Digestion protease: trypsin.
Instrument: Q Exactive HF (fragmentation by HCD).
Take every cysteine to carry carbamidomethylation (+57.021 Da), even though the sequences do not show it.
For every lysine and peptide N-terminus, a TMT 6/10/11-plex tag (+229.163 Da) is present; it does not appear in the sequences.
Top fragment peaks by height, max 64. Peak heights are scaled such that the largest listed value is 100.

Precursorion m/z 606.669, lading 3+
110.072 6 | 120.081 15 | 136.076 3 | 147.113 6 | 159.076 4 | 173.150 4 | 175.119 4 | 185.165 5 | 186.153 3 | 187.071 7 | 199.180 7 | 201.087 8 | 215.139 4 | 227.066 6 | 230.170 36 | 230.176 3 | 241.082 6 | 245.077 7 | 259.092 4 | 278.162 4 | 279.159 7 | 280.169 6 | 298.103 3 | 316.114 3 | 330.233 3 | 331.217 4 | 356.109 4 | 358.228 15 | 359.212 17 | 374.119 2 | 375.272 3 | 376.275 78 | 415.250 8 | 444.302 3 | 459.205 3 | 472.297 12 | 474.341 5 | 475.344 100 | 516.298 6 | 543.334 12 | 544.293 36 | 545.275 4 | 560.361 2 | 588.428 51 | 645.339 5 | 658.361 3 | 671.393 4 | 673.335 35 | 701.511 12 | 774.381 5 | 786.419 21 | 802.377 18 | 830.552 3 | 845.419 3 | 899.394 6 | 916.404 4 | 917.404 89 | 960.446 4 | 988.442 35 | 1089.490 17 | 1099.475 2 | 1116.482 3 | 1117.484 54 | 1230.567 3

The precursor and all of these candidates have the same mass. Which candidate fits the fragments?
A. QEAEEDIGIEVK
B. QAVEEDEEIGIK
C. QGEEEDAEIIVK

Best fit: C
How many b and y ions does each candidate match? 3 for A, 4 for B and 14 for C.

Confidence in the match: 99%
Interpreted peaks: 475.34 is y2, 917.40 is b6, 376.28 is y1, 1117.48 is b8, 588.43 is y3, 230.17 is tag ion, 544.29 is b3, 673.34 is b4, 988.44 is b7, 802.38 is b5, 1089.49 is a8, 358.23 is b1, 701.51 is y4, 415.25 is b2, 201.09 is internal AE, 187.07 is internal GE, 245.08 is internal ED, 241.08 is internal EE-H2O, 899.39 is b6-H2O, 227.07 is internal ED-H2O, 516.30 is a3, 645.34 is a4, 774.38 is a5, 356.11 is internal EED-H2O, 960.45 is a7, 159.08 is internal GE-CO, 259.09 is internal EE, 830.55 is y5, 1230.57 is b9, 330.23 is a1, 316.11 is internal GEE, 298.10 is internal GEE-H2O, 1099.48 is b8-H2O, 374.12 is internal EED